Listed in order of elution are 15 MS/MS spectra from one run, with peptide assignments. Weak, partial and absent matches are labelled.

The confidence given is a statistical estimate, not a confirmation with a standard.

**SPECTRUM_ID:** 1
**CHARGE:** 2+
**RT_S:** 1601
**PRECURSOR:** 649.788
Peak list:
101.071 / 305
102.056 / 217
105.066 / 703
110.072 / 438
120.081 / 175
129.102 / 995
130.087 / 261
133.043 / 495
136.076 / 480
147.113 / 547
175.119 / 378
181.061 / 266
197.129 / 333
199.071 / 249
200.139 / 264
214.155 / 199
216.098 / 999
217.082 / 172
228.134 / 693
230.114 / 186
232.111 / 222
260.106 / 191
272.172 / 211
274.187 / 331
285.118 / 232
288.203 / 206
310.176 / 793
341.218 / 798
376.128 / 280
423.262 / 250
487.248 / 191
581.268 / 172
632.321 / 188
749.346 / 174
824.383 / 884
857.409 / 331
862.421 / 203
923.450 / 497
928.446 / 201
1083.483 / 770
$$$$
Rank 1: SQC[+57.0215]VSDC[+57.0215]TTLK
Conf.: highly likely
Other possibilities: none
Ions assigned:
mz,ion
147.113,y1
824.383,y7
923.450,y8
1083.483,y9
216.098,b2
376.128,b3
129.102,y1-H2O
130.087,y1-NH3
199.071,b2-NH3
101.071,imm(Q)
133.043,imm(C(cam))

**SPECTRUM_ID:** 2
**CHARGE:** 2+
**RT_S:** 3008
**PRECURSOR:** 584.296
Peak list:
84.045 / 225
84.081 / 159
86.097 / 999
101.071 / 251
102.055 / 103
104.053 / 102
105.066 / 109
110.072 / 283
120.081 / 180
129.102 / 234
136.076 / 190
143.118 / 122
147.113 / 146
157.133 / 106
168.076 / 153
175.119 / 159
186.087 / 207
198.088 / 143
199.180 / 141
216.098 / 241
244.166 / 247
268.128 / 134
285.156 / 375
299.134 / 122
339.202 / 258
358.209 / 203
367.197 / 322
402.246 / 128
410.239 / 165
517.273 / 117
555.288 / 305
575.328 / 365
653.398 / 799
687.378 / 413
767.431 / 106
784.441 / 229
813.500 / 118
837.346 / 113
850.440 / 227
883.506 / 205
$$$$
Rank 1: GGTTYGLDINR picked at isotope +1
Conf.: almost certain
Other possibilities: none
Ions assigned:
mz,ion
175.119,y1
402.246,y3
517.273,y4
687.378,y6
850.440,y7
555.288,y10(2+)
216.098,b3
198.088,b3-H2O
299.134,b4-H2O
86.097,imm(L/I)
136.076,imm(Y)

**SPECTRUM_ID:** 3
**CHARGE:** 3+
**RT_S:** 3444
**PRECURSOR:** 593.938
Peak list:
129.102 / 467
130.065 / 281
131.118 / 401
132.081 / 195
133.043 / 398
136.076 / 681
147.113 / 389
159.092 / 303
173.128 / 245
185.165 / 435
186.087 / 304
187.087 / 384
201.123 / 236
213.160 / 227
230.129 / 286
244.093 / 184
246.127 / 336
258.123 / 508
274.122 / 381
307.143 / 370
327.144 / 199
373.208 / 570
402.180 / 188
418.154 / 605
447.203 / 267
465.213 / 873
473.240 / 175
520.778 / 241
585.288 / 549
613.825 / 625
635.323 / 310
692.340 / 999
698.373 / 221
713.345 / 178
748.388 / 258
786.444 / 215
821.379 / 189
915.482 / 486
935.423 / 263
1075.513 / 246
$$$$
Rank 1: SEHEDIVYSEMVNAR picked at isotope +1
Conf.: about even
Other possibilities: none
Ions assigned:
mz,ion
713.345,y12(2+)
136.076,imm(Y)

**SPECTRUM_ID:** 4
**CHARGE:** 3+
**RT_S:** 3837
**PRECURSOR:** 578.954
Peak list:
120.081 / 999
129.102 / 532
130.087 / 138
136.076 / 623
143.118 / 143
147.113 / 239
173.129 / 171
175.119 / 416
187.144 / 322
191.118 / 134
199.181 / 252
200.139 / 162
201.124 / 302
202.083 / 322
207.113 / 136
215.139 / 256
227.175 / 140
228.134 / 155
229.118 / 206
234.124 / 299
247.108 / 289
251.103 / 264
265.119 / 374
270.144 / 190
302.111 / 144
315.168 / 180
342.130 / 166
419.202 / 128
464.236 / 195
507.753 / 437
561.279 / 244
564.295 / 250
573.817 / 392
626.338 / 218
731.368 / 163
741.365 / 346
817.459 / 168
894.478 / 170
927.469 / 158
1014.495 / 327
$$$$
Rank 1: EYSNILSSVDSHNLR picked at isotope +1
Conf.: highly likely
Other possibilities: none
Ions assigned:
mz,ion
175.119,y1
626.338,y5
741.365,y6
927.469,y8
464.236,y8(2+)
1014.495,y9
507.753,y9(2+)
564.295,y10(2+)
265.119,a2
315.168,internal SNI
136.076,imm(Y)

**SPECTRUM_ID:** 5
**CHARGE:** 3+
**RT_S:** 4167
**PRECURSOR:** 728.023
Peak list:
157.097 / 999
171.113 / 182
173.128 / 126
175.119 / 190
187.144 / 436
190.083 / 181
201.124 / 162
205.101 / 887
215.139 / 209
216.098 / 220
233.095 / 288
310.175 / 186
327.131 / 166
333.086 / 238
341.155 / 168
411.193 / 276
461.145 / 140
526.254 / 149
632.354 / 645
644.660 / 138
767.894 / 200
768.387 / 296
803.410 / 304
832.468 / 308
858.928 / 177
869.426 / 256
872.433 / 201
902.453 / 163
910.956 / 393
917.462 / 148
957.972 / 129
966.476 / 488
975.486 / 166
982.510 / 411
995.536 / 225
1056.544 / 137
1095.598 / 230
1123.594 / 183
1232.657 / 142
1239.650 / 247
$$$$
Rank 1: TMQSQASSQHLLTELDTYK picked at isotope +1
Conf.: almost certain
Other possibilities: none
Ions assigned:
mz,ion
310.175,y2
526.254,y4
768.387,y6
869.426,y7
982.510,y8
1095.598,y9
1232.657,y10
767.894,y13(2+)
803.410,y14(2+)
910.956,y16(2+)
233.095,b2
858.928,y15-NH3(2+)
902.453,y16-NH3(2+)
966.476,y17-NH3(2+)
205.101,a2
187.144,internal LT-CO
215.139,internal LT
216.098,internal QS

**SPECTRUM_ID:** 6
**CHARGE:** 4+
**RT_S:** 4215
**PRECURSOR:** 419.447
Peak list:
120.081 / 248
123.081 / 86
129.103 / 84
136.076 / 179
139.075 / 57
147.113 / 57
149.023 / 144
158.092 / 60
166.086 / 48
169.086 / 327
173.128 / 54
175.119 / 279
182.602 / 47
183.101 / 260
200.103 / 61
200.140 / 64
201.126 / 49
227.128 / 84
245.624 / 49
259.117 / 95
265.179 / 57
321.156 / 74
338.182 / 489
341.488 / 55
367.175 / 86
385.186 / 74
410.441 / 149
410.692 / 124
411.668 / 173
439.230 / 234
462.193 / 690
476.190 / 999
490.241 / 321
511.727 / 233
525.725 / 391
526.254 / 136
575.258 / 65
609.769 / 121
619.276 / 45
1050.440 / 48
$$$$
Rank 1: AQVEEINEVVSTYR and a calcium ion in place of two protons (+37.947 Da), position not fixed by the fragments
Conf.: about even
Other possibilities: none
Ions assigned:
mz,ion
175.119,y1
338.182,y2
439.230,y3
200.103,b2
1050.440,b9
158.092,y1-NH3
321.156,y2-NH3
136.076,imm(Y)

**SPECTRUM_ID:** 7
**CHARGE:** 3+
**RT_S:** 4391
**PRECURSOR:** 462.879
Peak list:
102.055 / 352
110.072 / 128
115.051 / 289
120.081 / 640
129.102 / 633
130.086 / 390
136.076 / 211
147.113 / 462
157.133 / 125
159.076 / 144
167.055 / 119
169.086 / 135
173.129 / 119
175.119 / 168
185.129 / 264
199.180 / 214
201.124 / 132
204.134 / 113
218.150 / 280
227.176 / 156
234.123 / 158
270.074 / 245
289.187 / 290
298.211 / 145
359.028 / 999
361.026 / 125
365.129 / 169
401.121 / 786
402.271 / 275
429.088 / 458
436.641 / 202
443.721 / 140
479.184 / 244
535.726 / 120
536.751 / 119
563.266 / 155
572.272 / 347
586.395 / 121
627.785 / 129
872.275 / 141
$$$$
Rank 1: GGEAADFDAIIAAK and a calcium ion in place of two protons (+37.947 Da), position not fixed by the fragments
Conf.: highly likely
Other possibilities: none
Ions assigned:
mz,ion
147.113,y1
218.150,y2
289.187,y3
402.271,y4
586.395,y6
536.751,y10(2+)
572.272,y11(2+)
115.051,b2
872.275,b9
129.102,y1-H2O
130.086,y1-NH3
201.124,y2-NH3
563.266,y11-H2O(2+)
627.785,y12-H2O(2+)
298.211,internal AII
102.055,imm(E)
120.081,imm(F)

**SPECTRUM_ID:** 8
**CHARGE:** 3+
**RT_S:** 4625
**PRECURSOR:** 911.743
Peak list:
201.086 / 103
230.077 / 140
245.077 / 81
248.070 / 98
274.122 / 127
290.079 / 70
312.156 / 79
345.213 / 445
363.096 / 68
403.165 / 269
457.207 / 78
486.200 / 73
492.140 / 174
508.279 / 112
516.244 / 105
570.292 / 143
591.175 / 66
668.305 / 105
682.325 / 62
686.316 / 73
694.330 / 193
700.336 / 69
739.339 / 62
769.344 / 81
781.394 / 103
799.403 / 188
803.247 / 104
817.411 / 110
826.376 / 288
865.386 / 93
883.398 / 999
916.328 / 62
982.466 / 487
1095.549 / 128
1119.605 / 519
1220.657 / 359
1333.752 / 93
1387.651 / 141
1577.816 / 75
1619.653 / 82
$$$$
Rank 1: LC[+57.0215]EITTVGC[+57.0215]EEDETLVGGTC[+57.0215]YPTK picked at isotope +1
Conf.: almost certain
Other possibilities: none
Ions assigned:
mz,ion
345.213,y3
508.279,y4
668.305,y5
826.376,y7
883.398,y8
982.466,y9
1095.549,y10
274.122,b2
403.165,b3
516.244,b4
817.411,b7
865.386,y8-H2O
700.336,b6-H2O
799.403,b7-H2O
1619.653,b14-H2O
245.077,internal ED
290.079,internal C[+57.0215]E

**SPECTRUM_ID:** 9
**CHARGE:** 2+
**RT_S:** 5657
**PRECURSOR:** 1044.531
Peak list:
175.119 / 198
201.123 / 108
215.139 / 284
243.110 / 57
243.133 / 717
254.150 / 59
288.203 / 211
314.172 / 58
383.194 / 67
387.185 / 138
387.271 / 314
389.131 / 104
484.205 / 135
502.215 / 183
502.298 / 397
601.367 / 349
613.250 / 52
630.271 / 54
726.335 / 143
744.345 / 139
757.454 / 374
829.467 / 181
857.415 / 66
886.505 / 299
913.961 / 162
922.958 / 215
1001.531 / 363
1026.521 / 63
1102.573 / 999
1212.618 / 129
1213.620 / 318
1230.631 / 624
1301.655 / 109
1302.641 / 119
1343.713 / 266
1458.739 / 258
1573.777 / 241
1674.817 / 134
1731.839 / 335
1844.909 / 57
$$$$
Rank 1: LEIGTDDLQTDEGVVDVLR picked at isotope +1
Conf.: almost certain
Other possibilities: none
Ions assigned:
mz,ion
175.119,y1
288.203,y2
387.271,y3
502.298,y4
601.367,y5
757.454,y7
886.505,y8
1001.531,y9
1102.573,y10
1230.631,y11
1343.713,y12
1458.739,y13
1573.777,y14
1674.817,y15
1731.839,y16
1844.909,y17
922.958,y17(2+)
243.133,b2
744.345,b7
857.415,b8
1212.618,y11-H2O
913.961,y17-H2O(2+)
726.335,b7-H2O
215.139,a2
314.172,internal VVD
387.185,internal IGTD
389.131,internal GTDD
1213.620,y11-H2O isotope

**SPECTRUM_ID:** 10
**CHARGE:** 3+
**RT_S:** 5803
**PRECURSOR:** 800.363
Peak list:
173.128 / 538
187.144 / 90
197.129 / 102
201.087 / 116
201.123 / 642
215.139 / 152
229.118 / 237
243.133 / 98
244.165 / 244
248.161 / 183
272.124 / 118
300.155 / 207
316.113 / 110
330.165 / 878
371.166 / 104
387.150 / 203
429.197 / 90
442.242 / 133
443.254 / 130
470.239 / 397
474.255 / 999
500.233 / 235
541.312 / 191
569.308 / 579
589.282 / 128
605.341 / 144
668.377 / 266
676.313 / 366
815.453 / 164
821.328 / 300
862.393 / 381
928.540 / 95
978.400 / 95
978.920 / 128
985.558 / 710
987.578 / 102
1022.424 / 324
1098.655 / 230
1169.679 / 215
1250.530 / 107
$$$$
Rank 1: SIEIPSEGSFTDLC[+57.0215]WSDPETK picked at isotope +1
Conf.: almost certain
Other possibilities: none
Ions assigned:
mz,ion
248.161,y2
474.255,y4
589.282,y5
676.313,y6
862.393,y7
1022.424,y8
1250.530,y10
201.123,b2
330.165,b3
443.254,b4
229.118,y4-NH3(2+)
173.128,a2
215.139,internal IE-CO
243.133,internal IE

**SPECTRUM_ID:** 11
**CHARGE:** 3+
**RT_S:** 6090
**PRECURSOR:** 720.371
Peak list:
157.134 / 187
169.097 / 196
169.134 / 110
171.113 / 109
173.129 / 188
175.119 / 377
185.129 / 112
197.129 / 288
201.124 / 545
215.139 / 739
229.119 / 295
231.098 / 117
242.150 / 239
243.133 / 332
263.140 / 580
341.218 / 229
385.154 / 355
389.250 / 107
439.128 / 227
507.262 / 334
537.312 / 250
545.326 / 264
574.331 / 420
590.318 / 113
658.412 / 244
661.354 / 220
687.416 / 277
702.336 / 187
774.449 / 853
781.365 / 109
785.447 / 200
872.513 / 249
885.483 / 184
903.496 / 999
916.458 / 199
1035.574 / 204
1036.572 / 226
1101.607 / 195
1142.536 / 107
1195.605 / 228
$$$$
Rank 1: LANAEDALTENIESLNATLR picked at isotope +1
Conf.: highly likely
Other possibilities: none
Ions assigned:
mz,ion
175.119,y1
389.250,y3
574.331,y5
687.416,y6
774.449,y7
903.496,y8
185.129,b2
1142.536,b11
885.483,y8-H2O
157.134,a2

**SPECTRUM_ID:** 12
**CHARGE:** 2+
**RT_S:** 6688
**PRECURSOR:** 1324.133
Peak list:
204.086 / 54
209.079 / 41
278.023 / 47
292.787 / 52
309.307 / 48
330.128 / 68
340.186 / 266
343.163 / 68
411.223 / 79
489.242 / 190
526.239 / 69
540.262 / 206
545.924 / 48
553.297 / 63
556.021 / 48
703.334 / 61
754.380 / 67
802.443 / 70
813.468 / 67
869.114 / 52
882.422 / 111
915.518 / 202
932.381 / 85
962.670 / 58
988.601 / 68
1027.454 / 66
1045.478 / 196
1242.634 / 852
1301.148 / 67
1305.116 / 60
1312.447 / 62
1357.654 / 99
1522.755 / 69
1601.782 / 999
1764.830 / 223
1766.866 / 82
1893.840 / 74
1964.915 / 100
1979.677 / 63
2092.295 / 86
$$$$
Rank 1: INDPLEAEYPFDPDDISLLNAER picked at isotope +1
Conf.: highly likely
Other possibilities: none
Ions assigned:
mz,ion
489.242,y4
802.443,y7
915.518,y8
1242.634,y11
1357.654,y12
1601.782,y14
1764.830,y15
1964.915,y17
343.163,b3
553.297,b5
882.422,b8
1045.478,b9
1027.454,b9-H2O
330.128,internal EAE
340.186,internal PLE
411.223,internal PLEA
540.262,internal PLEAE
703.334,internal PLEAEY

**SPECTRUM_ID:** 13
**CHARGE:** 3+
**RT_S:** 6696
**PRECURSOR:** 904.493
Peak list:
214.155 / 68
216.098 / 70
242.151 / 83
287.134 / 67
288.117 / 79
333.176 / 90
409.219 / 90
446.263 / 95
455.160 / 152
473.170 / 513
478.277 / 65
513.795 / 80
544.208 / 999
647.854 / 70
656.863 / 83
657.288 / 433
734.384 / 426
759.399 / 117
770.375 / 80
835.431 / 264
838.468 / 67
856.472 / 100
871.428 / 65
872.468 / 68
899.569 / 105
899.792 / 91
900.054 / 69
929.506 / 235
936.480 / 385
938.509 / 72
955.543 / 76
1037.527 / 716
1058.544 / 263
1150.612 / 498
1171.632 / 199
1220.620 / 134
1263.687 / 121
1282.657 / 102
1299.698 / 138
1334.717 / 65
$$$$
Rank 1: QLTELTGLVASQAVQIEGLNAQLADK picked at isotope +1
Conf.: highly likely
Other possibilities: none
Ions assigned:
mz,ion
333.176,y3
446.263,y4
759.399,y7
872.468,y8
929.506,y9
1058.544,y10
1171.632,y11
1299.698,y12
242.151,b2
856.472,b8
955.543,b9
1282.657,y12-NH3
838.468,b8-H2O
938.509,b9-NH3
214.155,a2
287.134,internal ASQ

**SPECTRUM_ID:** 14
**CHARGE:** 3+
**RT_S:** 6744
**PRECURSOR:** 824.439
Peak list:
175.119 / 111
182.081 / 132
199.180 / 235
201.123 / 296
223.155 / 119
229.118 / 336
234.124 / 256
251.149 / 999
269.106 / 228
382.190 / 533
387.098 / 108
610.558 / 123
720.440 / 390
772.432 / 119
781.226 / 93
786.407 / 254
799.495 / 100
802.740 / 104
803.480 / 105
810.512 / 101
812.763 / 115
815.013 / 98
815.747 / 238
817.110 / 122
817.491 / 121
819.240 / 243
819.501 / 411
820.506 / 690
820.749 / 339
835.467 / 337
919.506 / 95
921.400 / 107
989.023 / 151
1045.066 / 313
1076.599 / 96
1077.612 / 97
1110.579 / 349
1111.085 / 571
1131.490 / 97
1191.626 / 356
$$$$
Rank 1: LHMLGILDEEKDQLDYVLGLR picked at isotope +1
Conf.: highly likely
Other possibilities: none
Ions assigned:
mz,ion
175.119,y1
720.440,y6
835.467,y7
1076.599,y9
1191.626,y10
1045.066,y18(2+)
1110.579,y19(2+)
786.407,y20(3+)
251.149,b2
382.190,b3
223.155,a2
1077.612,y9 isotope
1111.085,y19(2+) isotope

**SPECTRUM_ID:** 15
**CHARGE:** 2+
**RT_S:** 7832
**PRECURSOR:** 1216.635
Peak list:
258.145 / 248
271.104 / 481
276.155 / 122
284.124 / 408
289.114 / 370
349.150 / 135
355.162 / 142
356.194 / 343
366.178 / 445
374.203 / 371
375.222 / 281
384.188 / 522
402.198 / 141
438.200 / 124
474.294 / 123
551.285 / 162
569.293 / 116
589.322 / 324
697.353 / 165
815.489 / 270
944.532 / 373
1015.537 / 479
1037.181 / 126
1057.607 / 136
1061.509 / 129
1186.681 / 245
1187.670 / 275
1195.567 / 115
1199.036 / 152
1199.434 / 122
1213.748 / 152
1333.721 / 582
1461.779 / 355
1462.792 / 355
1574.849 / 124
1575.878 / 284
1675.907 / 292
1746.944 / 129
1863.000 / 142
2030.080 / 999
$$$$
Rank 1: GSGSIPADATLQFEIELLDVVEK picked at isotope +1
Conf.: almost certain
Other possibilities: none
Ions assigned:
mz,ion
276.155,y2
375.222,y3
474.294,y4
589.322,y5
815.489,y7
944.532,y8
1057.607,y9
1333.721,y11
1461.779,y12
1574.849,y13
1675.907,y14
1746.944,y15
2030.080,y18
1015.537,y18(2+)
289.114,b4
402.198,b5
258.145,y2-H2O
271.104,b4-H2O
384.188,b5-H2O
374.203,a5
284.124,internal PAD
355.162,internal PADA
569.293,internal PADATL
1462.792,y12 isotope

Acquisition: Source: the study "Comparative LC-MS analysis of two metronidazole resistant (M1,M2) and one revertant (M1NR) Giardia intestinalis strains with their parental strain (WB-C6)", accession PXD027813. The sample was taken from Giardia lamblia ATCC 50803. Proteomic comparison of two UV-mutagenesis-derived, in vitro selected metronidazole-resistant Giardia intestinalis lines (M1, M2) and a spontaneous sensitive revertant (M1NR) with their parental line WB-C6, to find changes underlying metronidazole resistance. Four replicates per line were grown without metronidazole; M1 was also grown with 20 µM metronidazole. Sample conditions: material: trophozoite cells; medium: TYI-S-33; strain: WB-C6; genotype: parental, metronidazole sensitive. Protease: trypsin. These are HCD spectra acquired on Q Exactive Plus.